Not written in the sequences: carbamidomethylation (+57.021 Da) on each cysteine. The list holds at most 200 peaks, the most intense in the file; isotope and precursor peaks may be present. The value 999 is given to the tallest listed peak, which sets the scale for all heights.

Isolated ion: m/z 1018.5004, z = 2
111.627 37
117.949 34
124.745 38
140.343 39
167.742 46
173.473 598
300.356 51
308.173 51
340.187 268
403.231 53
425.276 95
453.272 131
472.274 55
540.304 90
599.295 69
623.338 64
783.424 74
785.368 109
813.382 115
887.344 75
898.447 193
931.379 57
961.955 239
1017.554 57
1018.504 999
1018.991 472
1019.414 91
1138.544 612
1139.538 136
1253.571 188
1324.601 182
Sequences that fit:
* IPEISTAADPEVCYETLK | good
Modifications: only the fixed ones
Formula: C89H142N20O32S
Calculated monoisotopic mass: 2034.9820 Da
Precursor error: +2.1 ppm
Intensity explained: 65%
Cleavages seen: 8 of 17
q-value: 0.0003
Protein's organism: Schizosaccharomyces japonicus
Order not shown by the fragments: P2-E3, T6-A7, P10-V12, C13-K18
Identified fragments: 340.19 is b3+, 425.28 is a4+, 453.27 is b4+, 472.27 is y4-H2O+, 540.30 is b5+, 623.34 is b6-H2O+, 783.42 is b8+, 813.38 is y6+, 898.45 is b9+, 961.96 is y17++, 1018.50 is precursor++, 1138.54 is y9+, 1139.54 is y9+ M+1, 1253.57 is y10+, 1324.60 is y11+

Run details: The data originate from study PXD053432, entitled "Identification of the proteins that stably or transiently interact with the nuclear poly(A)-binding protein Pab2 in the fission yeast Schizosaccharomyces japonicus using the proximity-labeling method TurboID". Source species: Schizosaccharomyces japonicus. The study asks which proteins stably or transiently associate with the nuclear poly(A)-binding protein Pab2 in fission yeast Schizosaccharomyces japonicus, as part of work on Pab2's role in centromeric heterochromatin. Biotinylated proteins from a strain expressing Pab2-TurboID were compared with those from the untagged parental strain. Sample details: material: vegetative cells; genotype: Pab2-TurboID fusion; treatment: bait: Pab2-TurboID proximity labeling; extract: streptavidin enrichment of biotinylated proteins. Enzyme: trypsin. Setup: Orbitrap Fusion, HCD.